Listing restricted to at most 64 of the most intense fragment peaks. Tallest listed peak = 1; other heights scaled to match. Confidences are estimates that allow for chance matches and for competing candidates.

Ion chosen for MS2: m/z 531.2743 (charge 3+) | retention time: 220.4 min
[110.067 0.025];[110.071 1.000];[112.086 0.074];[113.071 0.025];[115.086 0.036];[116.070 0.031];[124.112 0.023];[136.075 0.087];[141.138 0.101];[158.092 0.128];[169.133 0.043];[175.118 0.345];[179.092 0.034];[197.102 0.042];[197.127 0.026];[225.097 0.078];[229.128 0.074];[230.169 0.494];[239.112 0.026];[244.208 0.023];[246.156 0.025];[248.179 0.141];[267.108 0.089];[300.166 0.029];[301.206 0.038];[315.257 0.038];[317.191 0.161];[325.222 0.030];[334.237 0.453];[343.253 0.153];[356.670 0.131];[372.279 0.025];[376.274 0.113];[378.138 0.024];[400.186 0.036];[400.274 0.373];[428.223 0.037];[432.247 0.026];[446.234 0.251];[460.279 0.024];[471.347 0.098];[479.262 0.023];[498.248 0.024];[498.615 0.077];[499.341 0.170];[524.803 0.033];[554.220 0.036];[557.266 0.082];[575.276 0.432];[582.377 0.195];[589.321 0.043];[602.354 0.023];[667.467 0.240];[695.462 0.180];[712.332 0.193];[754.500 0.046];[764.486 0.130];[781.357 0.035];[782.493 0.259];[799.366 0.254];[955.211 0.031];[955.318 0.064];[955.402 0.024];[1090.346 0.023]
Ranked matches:
* (tmt)-LGVT(ph)LSHEEAAR (99%)
Modified residues: a TMT 6/10/11-plex tag on the N-terminus and phosphorylation on T4
Chemical formula: C62[13C]4H112N18[15N]O24P
Theoretical neutral mass: 1590.7970 Da
Explained intensity: 75%
Precursor neutral mass: 1590.801 Da
Labelled peaks: imm(H) (110.071), whole tag (230.169), y5 (575.276), b2 (400.274), y1 (175.118), b6-98 (782.493), y7 (799.366), y4 (446.234), b4-98 (582.377), y6 (712.332), b5-98 (695.462), b3 (499.341), y3 (317.191), b1 (343.253), y6^2 (356.670), y1-17 (158.092), a3 (471.347), int HE (267.108), y5-18 (557.266), int SH (225.097), precursor-98^3 (498.615), imm(R-17) (112.086), y2-17 (229.128), b9-98^2 (589.321), int SH-28 (197.102), a1 (315.257), y4-18 (428.223), y7^2 (400.186), y7-18 (781.357), b8-98^2 (524.803), y3-17 (300.166), int HE-28 (239.112), y2 (246.156), a2 (372.279), y9-98^2 (498.248), b7-98^2 (460.279)

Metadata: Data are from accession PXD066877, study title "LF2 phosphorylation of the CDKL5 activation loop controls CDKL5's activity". Organism of origin: Chlamydomonas reinhardtii. Sample details: method: TMT 6-plex, Q Exactive Plus. Enzymatic digestion was performed using trypsin. The technique used to fragment the peptides was HCD.